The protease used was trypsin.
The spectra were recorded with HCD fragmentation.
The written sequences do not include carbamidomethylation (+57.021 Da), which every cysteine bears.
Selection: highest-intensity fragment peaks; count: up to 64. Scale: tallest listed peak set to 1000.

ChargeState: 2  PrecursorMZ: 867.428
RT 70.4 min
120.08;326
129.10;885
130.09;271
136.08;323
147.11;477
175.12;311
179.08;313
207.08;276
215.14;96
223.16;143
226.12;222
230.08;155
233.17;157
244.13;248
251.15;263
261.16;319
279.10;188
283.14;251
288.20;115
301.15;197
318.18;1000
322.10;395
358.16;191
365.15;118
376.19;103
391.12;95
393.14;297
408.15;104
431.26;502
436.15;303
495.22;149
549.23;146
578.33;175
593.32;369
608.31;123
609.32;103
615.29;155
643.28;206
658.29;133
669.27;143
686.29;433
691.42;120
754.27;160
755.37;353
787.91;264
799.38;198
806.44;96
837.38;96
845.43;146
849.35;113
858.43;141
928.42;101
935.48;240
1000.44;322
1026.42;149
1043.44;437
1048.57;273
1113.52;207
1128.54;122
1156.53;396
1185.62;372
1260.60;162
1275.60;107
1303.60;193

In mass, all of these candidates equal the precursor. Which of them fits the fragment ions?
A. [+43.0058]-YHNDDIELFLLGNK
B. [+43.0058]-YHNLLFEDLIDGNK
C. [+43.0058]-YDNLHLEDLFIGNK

C
Number of matched b and y ions: 8 for A, 4 for B and 21 for C.

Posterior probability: 99%
Explained peaks: 120.08 imm(F), 129.10 y1-18, 130.09 y1-17, 136.08 imm(Y), 147.11 y1, 179.08 a1, 207.08 b1, 223.16 LH-28 internal, 230.08 DN internal, 244.13 y2-17, 251.15 LH internal, 261.16 y2, 301.15 y3-17, 318.18 y3, 322.10 b2, 358.16 LED internal, 376.19 DLF internal, 408.15 a3, 431.26 y4, 436.15 b3, 495.22 HLED internal, 549.23 b4, 578.33 y5, 593.32 y10^2, 658.29 a5, 669.27 b5-17, 686.29 b5, 691.42 y6, 799.38 b6, 806.44 y7, 858.43 precursor-18^2, 928.42 b7, 935.48 y8, 1026.42 b8-17, 1043.44 b8, 1048.57 y9, 1128.54 a9, 1156.53 b9, 1185.62 y10, 1275.60 a10, 1303.60 b10